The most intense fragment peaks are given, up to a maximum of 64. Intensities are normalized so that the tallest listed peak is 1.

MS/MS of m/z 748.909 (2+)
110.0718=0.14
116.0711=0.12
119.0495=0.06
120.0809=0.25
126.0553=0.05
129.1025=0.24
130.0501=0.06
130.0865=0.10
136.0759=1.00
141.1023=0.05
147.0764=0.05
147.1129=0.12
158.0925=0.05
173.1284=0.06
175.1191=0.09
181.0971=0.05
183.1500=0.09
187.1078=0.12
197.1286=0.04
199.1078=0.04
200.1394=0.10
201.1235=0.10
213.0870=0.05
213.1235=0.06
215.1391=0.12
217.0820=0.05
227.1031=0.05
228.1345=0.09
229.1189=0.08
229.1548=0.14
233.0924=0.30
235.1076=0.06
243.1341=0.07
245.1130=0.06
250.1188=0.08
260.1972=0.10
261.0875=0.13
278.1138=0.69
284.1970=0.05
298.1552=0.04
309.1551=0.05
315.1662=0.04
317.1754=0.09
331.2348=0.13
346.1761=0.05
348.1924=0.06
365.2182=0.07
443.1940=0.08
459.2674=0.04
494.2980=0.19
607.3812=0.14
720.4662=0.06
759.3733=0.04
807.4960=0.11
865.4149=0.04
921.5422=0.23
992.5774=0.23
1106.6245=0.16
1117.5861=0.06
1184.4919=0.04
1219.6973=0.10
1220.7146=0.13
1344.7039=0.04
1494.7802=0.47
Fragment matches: imm Y at 136.08 | b2 at 278.11 | y1-18 at 129.10 | y8 at 921.54 | y9 at 992.58 | y4 at 494.30 | y10 at 1106.62 | y5 at 607.38 | b2-17 at 261.09 | y3 at 331.23 | y1 at 147.11 | y7 at 807.50 | y2 at 260.20 | internal SI at 201.12 | y1-17 at 130.09 | internal NL-28 at 200.14 | y11 at 1219.70 | internal NL at 228.13 | a2 at 250.12 | internal SI-28 at 173.13 | internal YA at 235.11 | y6 at 720.47 | internal LYA at 348.19 | internal NSI at 315.17
Peptide call: YNLNANSILYALK
Posterior probability: 99%
Elemental formula: C69H109N17O20; Matched intensity: 55%; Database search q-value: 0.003; Precursor neutral mass: 1495.803 Da; Stretches of unproven order: Y1-N2

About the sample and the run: Proteolysis: trypsin. Instrument = Q Exactive.